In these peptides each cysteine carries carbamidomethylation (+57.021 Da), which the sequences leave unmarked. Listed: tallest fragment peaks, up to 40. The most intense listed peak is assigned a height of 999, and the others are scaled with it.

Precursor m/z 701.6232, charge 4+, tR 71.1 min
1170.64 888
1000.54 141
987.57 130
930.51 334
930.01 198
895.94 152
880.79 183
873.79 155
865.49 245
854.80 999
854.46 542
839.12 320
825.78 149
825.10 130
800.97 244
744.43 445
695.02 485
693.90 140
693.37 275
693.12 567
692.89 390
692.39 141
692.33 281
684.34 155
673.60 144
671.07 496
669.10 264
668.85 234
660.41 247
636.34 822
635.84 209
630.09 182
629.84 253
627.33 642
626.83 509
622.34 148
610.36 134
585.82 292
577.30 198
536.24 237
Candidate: NQSKEKTEEELTSTIAVERKAVAEL
Posterior probability: 90%
Other contenders: nothing close
PTMs: none
Molecular formula: C118H203N33O45
Calculated monoisotopic mass: 2802.4611 Da
Mass error: +0.9 ppm
Intensity explained: 25%
Backbone bonds with an ion: 6 of 24
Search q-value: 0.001
Residues the ladder does not order: N1-Q2, S3-E8, S13-L25
Peak annotations:
1170.64 888 none
1000.54 141 none
987.57 130 none
930.51 334 y17++ 13C
930.01 198 y17++
895.94 152 none
880.79 183 none
873.79 155 none
865.49 245 y16++
854.80 999 y23+++ 13C
854.46 542 y23+++
839.12 320 none
825.78 149 none
825.10 130 none
800.97 244 y15++
744.43 445 y14++
695.02 485 none
693.90 140 y13++
693.37 275 none
693.12 567 none
692.89 390 none
692.39 141 none
692.33 281 none
684.34 155 none
673.60 144 none
671.07 496 none
669.10 264 none
668.85 234 none
660.41 247 none
636.34 822 none
635.84 209 none
630.09 182 none
629.84 253 none
627.33 642 none
626.83 509 none
622.34 148 none
610.36 134 none
585.82 292 none
577.30 198 none
536.24 237 none

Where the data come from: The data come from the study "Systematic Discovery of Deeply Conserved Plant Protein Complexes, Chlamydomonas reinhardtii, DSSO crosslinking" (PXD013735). Sample organism: Chlamydomonas reinhardtii. Recorded for this sample: run type: fraction series; strain: UTEX 90; material: whole-cell native extract; treatment: DSSO crosslinking (0.5 mM, 1 hour); extract: size exclusion chromatography fraction of native extract; fraction: SEC fraction 14. The proteins underwent chymotrypsin digestion. Instrument used: Orbitrap Fusion Lumos. Fragmentation used: CID.